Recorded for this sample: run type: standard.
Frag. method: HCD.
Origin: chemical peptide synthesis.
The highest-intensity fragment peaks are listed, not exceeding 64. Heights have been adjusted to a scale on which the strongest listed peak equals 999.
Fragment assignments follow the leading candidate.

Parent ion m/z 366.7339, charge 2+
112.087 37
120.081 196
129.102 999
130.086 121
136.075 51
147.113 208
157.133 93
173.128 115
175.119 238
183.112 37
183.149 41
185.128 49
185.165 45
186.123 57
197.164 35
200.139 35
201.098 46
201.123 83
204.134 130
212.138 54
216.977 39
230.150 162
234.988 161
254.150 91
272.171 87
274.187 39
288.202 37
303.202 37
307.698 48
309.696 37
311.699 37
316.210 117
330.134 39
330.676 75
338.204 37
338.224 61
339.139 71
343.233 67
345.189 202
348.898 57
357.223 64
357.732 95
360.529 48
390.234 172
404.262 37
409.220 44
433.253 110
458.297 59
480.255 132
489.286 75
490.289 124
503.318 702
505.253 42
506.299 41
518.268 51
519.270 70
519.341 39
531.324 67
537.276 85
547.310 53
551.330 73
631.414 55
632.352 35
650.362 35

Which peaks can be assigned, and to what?
129.102 y(1)-H2O, 130.086 y(1)-NH3, 147.113 y(1), 186.123 y(2)-H2O, 204.134 y(2), 212.138 b(2)-H2O, 230.150 b(2), 303.202 y(3), 307.698 y(6)-NH3++, 316.210 y(6)++, 343.233 b(3), 357.732 p-H2O++, 390.234 y(4), 503.318 y(5), 631.414 y(6)

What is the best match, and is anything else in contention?
1. TKLSVGK, firm

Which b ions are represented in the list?
b2 and b3.

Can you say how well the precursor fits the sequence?
Expected m/z 366.7343; deviation -1.2 ppm.

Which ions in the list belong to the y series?
y1, y2, y3, y4, y5 and y6.

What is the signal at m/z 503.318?
At m/z 503.318 the ion is y(5), which denotes the last 5 residues (LSVGK), charge 1+.